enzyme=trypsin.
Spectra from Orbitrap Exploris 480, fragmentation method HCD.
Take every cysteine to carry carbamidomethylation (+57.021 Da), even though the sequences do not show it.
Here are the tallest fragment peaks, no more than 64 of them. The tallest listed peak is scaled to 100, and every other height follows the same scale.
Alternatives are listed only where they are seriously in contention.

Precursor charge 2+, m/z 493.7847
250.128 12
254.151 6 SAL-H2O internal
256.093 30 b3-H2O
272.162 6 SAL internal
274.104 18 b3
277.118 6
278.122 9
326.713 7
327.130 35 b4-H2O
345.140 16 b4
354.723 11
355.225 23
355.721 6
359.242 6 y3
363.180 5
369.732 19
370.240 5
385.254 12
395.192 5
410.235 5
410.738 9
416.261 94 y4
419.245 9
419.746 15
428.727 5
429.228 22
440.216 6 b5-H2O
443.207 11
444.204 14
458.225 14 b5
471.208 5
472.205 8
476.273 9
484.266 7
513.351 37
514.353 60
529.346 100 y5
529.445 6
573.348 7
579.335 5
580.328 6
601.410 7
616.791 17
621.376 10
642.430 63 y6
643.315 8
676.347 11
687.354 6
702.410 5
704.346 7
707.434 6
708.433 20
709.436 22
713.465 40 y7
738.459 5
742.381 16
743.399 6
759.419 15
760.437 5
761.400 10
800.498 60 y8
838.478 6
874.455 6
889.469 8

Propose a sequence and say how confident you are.
1. DASALLGLAR - 0.99

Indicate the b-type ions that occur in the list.
b3, b4 and b5.

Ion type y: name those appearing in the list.
y3, y4, y5, y6, y7 and y8.

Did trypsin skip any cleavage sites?
No site was missed.